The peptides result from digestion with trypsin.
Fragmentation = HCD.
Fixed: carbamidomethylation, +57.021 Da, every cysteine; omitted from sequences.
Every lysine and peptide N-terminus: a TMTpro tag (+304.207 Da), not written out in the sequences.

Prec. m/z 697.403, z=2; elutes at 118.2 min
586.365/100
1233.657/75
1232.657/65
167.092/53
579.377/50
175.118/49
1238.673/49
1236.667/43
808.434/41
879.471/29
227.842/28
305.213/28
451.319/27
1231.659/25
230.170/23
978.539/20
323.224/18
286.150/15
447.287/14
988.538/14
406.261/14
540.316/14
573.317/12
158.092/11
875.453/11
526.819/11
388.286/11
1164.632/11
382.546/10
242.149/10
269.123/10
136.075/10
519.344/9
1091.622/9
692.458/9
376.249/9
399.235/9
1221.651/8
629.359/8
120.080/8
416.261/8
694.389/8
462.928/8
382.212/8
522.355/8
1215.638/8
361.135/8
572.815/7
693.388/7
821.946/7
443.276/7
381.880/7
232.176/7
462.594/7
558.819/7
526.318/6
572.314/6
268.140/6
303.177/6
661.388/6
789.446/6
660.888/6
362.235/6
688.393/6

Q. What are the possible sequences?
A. TISSDAVLQR (prob. 99%)

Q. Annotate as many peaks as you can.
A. 158.092 y1-NH3 | 175.118 y1 | 286.150 y2-NH3 | 303.177 y2 | 305.213 tag ion | 361.135 internal SSDA | 399.235 y3-NH3 | 406.261 b1 | 416.261 y3 | 519.344 b2 | 586.365 y5 | 688.393 prec-H2O 2+ | 808.434 b5 | 875.453 y8 | 879.471 b6 | 978.539 b7 | 988.538 y9 | 1091.622 b8